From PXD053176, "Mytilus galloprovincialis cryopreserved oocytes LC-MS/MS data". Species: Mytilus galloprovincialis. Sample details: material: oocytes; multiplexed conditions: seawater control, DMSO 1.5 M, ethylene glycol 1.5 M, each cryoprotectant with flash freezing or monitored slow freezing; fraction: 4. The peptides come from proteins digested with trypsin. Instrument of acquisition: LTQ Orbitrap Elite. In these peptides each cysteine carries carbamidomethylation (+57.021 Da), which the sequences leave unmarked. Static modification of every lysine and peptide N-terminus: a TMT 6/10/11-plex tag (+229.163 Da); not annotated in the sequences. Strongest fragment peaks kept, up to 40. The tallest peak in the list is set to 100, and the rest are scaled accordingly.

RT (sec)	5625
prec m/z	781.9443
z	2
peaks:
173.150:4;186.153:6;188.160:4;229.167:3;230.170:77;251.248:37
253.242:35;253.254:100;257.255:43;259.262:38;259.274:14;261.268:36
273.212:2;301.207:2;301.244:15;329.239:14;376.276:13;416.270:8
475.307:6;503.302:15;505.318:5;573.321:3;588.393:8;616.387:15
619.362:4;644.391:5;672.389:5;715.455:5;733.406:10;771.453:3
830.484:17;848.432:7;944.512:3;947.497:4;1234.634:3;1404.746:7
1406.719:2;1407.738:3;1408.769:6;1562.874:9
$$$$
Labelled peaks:
376.28,y1 +K
505.32,y2 +E
619.36,y3 +N
733.41,y4 +N
848.43,y5 +D
947.50,y6 +V
329.24,b1 +V
416.27,b2 +S
503.30,b3 +S
616.39,b4 +L
715.46,b5 +V
830.48,b6 +D
301.24,a1
475.31,a3
588.39,a4
1562.87,prec
230.17,tag ion
Rank 1: VSSLVDNNEK
Confidence in the match: firm, 99%
Molecular formula: C61[13C]8H117N15[15N]2O23
Monoisotopic mass: 1561.8717 Da
Precursor error: +1.5 ppm
Backbone bonds with an ion: 9 of 9
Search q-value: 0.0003
From protein: Eukaryotic translation initiation factor 3 subunit C (MGAL_10B020145, A0A8B6D4L3)
Position in protein: 820-829
Protein's organism: Mytilus galloprovincialis
Precursor neutral mass: 1561.874 Da